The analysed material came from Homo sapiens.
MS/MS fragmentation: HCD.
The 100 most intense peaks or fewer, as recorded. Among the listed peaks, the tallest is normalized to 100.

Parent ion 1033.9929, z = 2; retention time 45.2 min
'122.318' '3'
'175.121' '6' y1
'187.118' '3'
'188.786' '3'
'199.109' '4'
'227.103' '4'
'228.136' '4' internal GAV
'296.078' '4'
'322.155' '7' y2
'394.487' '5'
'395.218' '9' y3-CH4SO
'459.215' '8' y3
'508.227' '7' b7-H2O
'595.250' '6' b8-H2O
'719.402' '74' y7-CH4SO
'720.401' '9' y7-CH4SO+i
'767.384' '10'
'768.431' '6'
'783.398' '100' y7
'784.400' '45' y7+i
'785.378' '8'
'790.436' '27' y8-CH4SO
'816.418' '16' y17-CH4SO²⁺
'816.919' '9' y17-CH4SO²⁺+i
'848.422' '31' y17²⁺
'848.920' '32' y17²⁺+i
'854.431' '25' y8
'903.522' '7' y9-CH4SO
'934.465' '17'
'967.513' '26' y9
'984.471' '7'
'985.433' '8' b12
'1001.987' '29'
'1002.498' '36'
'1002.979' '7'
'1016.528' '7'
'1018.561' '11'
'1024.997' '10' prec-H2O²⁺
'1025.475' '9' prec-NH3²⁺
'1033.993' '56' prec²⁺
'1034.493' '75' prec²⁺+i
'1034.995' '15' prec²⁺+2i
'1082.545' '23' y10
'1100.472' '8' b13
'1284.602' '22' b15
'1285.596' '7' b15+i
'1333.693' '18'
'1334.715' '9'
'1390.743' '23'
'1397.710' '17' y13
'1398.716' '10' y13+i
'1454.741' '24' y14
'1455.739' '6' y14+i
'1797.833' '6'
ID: AEGGGPGSGPFADLAPGAVHM(ox)R - 0.90
Chemical formula: C88H135N27O29S
Theoretical neutral mass: 2065.9640 Da
Precursor error: +3.5 ppm
Share of listed intensity explained: 77%
Bonds covered: 10 of 21
From protein: Ribonuclease P protein subunit p25 (RPP25, Q9BUL9)
Protein positions: 18-39
Protein's organism: Homo sapiens